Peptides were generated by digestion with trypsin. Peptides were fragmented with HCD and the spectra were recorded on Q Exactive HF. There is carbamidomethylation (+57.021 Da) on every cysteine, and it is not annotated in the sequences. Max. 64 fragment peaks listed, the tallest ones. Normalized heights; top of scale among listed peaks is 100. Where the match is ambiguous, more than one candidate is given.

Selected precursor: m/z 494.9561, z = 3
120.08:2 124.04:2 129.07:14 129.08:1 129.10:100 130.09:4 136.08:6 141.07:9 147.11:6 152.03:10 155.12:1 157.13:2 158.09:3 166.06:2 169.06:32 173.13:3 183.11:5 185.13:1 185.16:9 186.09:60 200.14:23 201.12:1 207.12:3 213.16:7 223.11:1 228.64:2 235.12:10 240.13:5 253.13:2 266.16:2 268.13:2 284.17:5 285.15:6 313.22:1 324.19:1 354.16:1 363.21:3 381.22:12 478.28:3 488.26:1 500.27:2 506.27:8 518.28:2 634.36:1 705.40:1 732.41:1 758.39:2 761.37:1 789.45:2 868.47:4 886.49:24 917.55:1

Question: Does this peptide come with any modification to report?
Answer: No.

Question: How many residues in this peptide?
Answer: 14 amino acid residues.

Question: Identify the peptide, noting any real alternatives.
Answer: GQVLAKPGTIHPHK (confident)

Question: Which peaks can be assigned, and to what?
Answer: 129.10 = y(1)-H2O | 186.09 = b(2) | 169.06 = b(2)-NH3 | 886.49 = y(8) | 381.22 = y(3) | 506.27 = internal-PGTIH | 147.11 = y(1) | 285.15 = b(3) | 284.17 = y(2) | 130.09 = y(1)-NH3 | 868.47 = y(8)-H2O | 363.21 = y(3)-H2O | 158.09 = a(2) | 266.16 = y(2)-H2O | 518.28 = y(4) | 789.45 = y(7) | 268.13 = b(3)-NH3 | 500.27 = y(4)-H2O | 313.22 = internal-LAK | 732.41 = y(6)